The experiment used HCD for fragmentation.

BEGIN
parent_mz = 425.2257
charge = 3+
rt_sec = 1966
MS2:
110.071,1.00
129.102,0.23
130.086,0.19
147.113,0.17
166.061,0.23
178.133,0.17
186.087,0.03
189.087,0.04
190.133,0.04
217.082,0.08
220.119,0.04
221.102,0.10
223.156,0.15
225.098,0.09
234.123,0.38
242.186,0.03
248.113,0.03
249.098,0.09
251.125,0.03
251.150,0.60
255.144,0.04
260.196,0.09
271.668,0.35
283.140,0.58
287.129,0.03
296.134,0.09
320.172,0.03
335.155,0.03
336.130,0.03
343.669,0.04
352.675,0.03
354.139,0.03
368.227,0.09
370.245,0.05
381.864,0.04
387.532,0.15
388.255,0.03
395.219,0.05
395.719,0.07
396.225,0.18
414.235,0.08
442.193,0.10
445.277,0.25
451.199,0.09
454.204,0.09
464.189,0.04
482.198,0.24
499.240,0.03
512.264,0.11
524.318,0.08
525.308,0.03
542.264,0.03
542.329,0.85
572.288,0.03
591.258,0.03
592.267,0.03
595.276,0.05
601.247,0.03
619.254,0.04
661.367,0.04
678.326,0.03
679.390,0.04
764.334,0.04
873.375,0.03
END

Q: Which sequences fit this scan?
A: LHSEQHPGQLK
Assignment confidence: firm, 99%

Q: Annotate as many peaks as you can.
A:
ion	m/z
imm H	110.07
y_5	542.33
b_2	251.15
internal PGQ	283.14
y_5 2+	271.67
y_4	445.28
internal HSEQ	482.20
y_1-H2O	129.10
y_1-NH3	130.09
internal PGQL	396.23
y_1	147.11
y_10 3+	387.53
a_2	223.16
y_9 2+	512.26
y_2	260.20
internal HS	225.10
internal SE	217.08
y_3-H2O	370.25
b_5	595.28
internal SE-CO	189.09
y_6	679.39
internal HSE	354.14
b_3-H2O	320.17
internal GQ	186.09
internal HSE-H2O	336.13
y_2-H2O	242.19
y_3	388.26